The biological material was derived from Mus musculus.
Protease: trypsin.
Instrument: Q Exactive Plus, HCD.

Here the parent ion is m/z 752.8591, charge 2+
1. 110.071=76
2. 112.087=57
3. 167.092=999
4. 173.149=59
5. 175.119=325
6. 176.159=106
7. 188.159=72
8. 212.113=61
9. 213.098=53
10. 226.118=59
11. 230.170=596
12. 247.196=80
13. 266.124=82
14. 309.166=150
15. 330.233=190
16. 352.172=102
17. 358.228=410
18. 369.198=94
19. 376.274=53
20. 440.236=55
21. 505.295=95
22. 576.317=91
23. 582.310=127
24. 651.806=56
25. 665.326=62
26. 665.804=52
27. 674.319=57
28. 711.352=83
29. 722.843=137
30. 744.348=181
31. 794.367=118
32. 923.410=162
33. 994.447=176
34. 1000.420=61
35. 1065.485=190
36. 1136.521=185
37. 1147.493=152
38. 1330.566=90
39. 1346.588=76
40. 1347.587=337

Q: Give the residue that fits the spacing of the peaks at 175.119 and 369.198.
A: Subtraction gives 194.079, which matches the residue mass of histidine (H) with carbamidomethylation (194.080).

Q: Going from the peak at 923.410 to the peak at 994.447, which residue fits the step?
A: The step is 71.037; alanine (A) has residue mass 71.037 and matches it.

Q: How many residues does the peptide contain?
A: Residues: 10.

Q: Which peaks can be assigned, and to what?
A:
y1	175.119
y2	369.198
y3	440.236
y5	582.310
y6	711.352
y8	1000.420
y9	1147.493
b1	358.228
b2	505.295
b3	665.326
b4	794.367
b5	923.410
b6	994.447
b7	1065.485
b8	1136.521
b9^2	665.804
y2-NH3	352.172
a1	330.233
precursor-NH3^2	744.348
internal AH[+57.0215]	266.124
imm(H)	110.071
imm(R-NH3)	112.087
whole tag	230.170

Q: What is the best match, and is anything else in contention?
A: [+229.1629]-QFC[+57.0215]EEAAAH[+57.0215]R
Match confidence: 90%

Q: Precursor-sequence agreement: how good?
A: A theoretical m/z of 752.8619 puts the error at -3.7 ppm.